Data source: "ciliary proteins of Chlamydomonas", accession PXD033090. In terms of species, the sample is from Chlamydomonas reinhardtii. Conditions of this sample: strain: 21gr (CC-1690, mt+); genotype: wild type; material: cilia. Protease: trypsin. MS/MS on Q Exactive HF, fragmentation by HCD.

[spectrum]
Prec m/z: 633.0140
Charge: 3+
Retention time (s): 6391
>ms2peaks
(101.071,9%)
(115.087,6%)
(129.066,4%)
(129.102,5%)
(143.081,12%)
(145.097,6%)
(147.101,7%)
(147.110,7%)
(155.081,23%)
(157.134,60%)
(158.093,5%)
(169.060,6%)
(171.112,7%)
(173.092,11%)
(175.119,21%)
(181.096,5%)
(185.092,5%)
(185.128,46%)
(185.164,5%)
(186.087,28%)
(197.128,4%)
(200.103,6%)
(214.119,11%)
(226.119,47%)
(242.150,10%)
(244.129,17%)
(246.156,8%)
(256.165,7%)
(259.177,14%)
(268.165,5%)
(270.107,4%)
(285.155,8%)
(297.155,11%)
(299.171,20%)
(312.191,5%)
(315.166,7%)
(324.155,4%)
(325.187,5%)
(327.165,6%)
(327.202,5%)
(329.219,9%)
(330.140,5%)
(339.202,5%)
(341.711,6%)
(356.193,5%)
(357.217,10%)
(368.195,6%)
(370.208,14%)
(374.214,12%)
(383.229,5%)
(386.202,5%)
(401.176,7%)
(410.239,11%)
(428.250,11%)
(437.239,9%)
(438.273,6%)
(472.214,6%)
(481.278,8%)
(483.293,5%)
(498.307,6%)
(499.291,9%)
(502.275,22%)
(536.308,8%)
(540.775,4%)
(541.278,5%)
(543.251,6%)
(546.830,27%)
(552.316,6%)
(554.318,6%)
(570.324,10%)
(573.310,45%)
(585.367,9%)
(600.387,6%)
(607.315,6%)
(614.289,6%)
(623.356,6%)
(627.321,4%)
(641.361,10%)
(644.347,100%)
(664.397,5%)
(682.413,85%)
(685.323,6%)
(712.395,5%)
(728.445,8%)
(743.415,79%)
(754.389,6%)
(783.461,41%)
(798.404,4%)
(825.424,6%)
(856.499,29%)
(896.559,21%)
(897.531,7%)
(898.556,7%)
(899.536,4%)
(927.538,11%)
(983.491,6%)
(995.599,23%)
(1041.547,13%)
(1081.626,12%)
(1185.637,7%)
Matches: {"ATALAAAAAGSNALVAAQQAR": "very high"}
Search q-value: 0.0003
Neutral mass: 1896.020 Da
Specificity: one end was not made by the enzyme
Order not shown by the fragments: A1-T2, G10-N12
Peak identities:
  644.347 y_6
  743.415 y_7
  157.134 internal-AL-CO
  226.119 b_3-H2O
  185.128 internal-AL
  573.310 y_5
  856.499 y_8
  186.087 internal-NA
  155.081 b_2-H2O
  502.275 y_4
  175.119 y_1
  299.171 internal-NAL
  244.129 b_3
  370.208 internal-VAAQ
  143.081 internal-AA
  374.214 y_3
  428.250 b_5
  173.092 b_2
  214.119 internal-AAA
  410.239 b_5-H2O
  927.538 y_9
  641.361 b_8
  357.217 b_4
  570.324 b_7
  242.150 internal-VAA
  101.071 immonium Q
  499.291 b_6
  329.219 a_4
  246.156 y_2
  481.278 b_6-H2O
  285.155 internal-AAAA
  256.165 internal-ALA
  1185.637 y_12
  171.112 internal-VA
  552.316 b_7-H2O
  115.087 internal-AA-CO
  623.356 b_8-H2O
  200.103 internal-AQ
  145.097 a_2
  330.140 internal-AGSN
  158.093 y_1-NH3
  327.202 internal-ALAA
  712.395 b_9
  386.202 internal-SNAL
  339.202 b_4-H2O
  129.066 internal-AG
  627.321 y_6-NH3